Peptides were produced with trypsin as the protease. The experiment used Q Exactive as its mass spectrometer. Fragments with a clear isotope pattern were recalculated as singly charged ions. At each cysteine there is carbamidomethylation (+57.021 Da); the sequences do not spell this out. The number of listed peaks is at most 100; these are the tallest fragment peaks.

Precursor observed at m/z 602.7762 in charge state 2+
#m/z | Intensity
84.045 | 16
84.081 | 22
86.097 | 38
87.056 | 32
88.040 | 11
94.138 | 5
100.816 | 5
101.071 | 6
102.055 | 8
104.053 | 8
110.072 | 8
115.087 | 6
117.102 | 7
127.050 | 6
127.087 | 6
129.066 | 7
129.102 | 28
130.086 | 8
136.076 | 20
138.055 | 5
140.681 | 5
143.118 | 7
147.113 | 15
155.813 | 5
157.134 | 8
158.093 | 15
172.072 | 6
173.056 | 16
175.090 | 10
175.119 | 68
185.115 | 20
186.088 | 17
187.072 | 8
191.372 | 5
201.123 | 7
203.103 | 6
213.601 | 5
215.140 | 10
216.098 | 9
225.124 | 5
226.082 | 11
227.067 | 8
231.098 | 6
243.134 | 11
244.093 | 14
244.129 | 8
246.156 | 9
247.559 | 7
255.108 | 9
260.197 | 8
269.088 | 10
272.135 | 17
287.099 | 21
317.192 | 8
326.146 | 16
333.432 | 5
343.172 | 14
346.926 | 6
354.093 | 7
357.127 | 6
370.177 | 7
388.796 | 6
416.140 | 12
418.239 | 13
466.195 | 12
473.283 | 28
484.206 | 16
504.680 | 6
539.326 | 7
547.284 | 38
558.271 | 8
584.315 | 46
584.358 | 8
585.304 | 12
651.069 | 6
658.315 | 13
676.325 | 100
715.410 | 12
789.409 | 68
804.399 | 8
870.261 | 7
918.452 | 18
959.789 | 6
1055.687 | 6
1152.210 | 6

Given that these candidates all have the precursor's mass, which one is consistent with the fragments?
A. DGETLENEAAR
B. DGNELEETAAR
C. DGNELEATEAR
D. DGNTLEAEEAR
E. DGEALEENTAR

B, that is, DGNELEETAAR.

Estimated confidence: 0.99
Fragment annotation:
- 84.05: immonium E-H2O
- 86.10: immonium L/I
- 87.06: immonium N
- 88.04: a1
- 102.06: immonium E
- 158.09: y1-NH3
- 173.06: b2
- 175.12: y1
- 244.13: internal TAA
- 246.16: y2
- 269.09: b3-H2O
- 287.10: b3
- 317.19: y3
- 416.14: b4
- 418.24: y4
- 547.28: y5
- 658.32: y6-H2O
- 676.33: y6
- 789.41: y7
- 918.45: y8